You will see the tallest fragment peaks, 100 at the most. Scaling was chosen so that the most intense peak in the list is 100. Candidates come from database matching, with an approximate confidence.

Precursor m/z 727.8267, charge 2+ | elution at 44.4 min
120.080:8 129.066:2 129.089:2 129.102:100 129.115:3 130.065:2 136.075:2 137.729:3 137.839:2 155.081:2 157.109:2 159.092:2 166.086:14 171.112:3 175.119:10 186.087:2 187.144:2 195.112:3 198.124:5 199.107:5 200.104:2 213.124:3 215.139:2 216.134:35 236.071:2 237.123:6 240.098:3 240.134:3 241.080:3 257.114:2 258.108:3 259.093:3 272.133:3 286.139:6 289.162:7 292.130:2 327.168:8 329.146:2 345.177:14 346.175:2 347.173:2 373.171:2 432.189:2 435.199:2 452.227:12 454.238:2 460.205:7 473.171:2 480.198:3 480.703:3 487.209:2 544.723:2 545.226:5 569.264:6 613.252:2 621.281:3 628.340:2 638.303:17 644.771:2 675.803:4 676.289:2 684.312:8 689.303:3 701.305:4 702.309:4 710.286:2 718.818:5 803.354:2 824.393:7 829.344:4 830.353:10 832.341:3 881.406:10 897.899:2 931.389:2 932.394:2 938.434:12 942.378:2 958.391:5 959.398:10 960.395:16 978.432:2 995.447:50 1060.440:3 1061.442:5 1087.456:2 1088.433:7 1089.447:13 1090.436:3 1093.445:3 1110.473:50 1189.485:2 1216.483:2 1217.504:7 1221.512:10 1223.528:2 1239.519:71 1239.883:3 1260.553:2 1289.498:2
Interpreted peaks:
- 175.12: y1 +R
- 289.16: y2 +N
- 452.23: y3 +Y
- 638.30: y4 +W
- 824.39: y5 +W
- 881.41: y6 +G
- 938.43: y7 +G
- 995.45: y8 +G
- 1110.47: y9 +D
- 1239.52: y10 +E
- 684.31: y11²⁺ +K
- 216.13: b2 +SK
- 345.18: b3 +E
- 460.21: b4 +D
- 157.11: y1-H2O
- 272.13: y2-NH3
- 435.20: y3-NH3
- 621.28: y4-NH3
- 978.43: y8-NH3
- 1093.45: y9-NH3
- 1221.51: y10-H2O
- 675.80: y11-NH3²⁺
- 198.12: b2-H2O
- 199.11: b2-NH3
- 327.17: b3-H2O
- 613.25: b7-H2O
- 718.82: prec-H2O²⁺
- 373.17: KED internal
- 487.21: GGWW internal
- 129.12: Imm-R
- 136.08: Imm-Y
- 159.09: Imm-W
Matches:
#1 SKEDGGGWWYNR | secure, 99%
PTMs: none
Theoretical neutral mass: 1453.6375 Da
Error: +0.9 ppm
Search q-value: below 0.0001
Protein: Fibrinogen beta chain (FGB, P02675)
Position in protein: 425-436
Termini: one end was not made by the enzyme

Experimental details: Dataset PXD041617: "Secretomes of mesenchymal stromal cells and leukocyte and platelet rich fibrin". The origin of the sample is Homo sapiens. Digest: trypsin. Acquisition details: instrument LTQ Orbitrap Elite, fragmentation HCD.